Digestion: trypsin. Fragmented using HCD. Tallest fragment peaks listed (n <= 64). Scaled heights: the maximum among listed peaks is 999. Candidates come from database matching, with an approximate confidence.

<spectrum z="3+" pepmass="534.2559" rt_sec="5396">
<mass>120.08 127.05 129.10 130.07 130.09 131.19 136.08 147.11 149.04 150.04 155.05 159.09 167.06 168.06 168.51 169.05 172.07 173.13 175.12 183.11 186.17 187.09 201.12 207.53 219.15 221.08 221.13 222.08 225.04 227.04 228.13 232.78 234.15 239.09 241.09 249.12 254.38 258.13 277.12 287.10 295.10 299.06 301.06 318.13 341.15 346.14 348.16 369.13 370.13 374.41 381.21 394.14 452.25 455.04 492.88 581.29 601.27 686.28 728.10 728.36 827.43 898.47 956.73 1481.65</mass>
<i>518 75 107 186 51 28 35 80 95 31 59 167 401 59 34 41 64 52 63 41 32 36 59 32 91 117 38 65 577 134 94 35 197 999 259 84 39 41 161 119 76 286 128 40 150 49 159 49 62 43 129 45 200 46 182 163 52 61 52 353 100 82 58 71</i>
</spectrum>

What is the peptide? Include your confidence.
GNDVMWAVFEAFSK
Reliability: almost certain, 99%

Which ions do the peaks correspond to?
| m/z | ion |
|---|---|
| 120.08 | F immonium |
| 728.36 | y6 |
| 452.25 | y4 |
| 234.15 | y2 |
| 159.09 | W immonium |
| 581.29 | y5 |
| 348.16 | internal FEA |
| 381.21 | y3 |
| 287.10 | b3 |
| 129.10 | y1-H2O |
| 827.43 | y7 |
| 898.47 | y8 |
| 147.11 | y1 |
| 172.07 | b2 |
| 155.05 | b2-NH3 |
| 130.09 | y1-NH3 |
| 346.14 | internal DVM |

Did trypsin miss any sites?
None were missed.

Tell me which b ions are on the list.
b2 and b3.

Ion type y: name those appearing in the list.
y1, y2, y3, y4, y5, y6, y7 and y8.

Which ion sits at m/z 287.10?
The peak at m/z 287.10 is b3: the first 3 residues (GND), charge 1+.